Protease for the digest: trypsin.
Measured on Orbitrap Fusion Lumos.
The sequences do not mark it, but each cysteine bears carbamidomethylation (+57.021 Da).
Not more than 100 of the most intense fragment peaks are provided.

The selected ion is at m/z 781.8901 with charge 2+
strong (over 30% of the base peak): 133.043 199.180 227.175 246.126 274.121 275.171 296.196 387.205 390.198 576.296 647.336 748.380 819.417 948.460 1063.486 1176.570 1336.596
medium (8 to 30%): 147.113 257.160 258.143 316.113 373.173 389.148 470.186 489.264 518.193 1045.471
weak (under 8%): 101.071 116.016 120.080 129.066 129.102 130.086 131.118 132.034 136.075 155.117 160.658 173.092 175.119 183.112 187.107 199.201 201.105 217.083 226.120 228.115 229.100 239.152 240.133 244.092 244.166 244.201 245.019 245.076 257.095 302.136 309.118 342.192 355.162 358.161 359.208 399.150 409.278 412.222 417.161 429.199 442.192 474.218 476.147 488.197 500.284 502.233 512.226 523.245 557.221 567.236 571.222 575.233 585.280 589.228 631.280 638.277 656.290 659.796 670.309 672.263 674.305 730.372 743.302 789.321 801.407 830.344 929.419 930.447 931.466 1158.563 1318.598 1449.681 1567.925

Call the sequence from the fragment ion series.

The precursor's neutral mass is 1561.766 Da, given m/z 781.8901 and charge 2+.

y ladder from the C-terminus, baseline water + proton = 19.018:
y1 147.113: +128.095 = K
y2 275.171: +128.058 = Q
y3 390.198: +115.027 = D
y4 489.264: +99.066 = V
y5 576.296: +87.032 = S
y6 647.336: +71.040 = A
y7 748.380: +101.044 = T
y8 819.417: +71.037 = A
y9 948.460: +129.043 = E
y10 1063.486: +115.026 = D
y11 1176.570: +113.084 = L/I
y12 1336.596: +160.026 = C(+57.02)
y13 1449.681: +113.085 = L/I
MH+ minus the last y ion: 113.09 = L/I

For the b series, read from the N-terminus and start from a proton (1.007):
b2 227.175: +226.168 = perhaps L/I + L/I
b3 387.205: +160.030 = C(+57.02)
b4 500.284: +113.079 = L/I

The matched peptide is ILCIDEATASVDQK, calculated mass 1561.766 Da. The ladders do not distinguish L from I.

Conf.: 99%
Fragment annotation: immonium Q at 101.071; y1-18 at 129.102; y1-17 at 130.086; immonium C(cam) at 133.043; y1 at 147.113; int AT at 173.092; int SV at 187.107; a2 at 199.180; b2 at 227.175; int DQ at 244.092; int DE at 245.076; int LC-28 at 246.126; y2-18 at 257.160; y2-17 at 258.143; int LC at 274.121; y2 at 275.171; int EAT at 302.136; int DEA at 316.113; int IDE at 358.161; a3 at 359.208; y3-17 at 373.173; b3 at 387.205; int CID at 389.148; y3 at 390.198; int DEAT at 417.161; int IDEA at 429.199; y4 at 489.264; b4 at 500.284; int LCID at 502.233; int CIDE at 518.193; y10-18(2+) at 523.245; y5 at 576.296; y6 at 647.336; y12-18(2+) at 659.796; y7-18 at 730.372; y7 at 748.380; y8-18 at 801.407; y8 at 819.417; y9-18 at 930.447; y9 at 948.460; y10-18 at 1045.471; y10 at 1063.486; y11-18 at 1158.563; y11 at 1176.570; y12-18 at 1318.598; y12 at 1336.596; y13 at 1449.681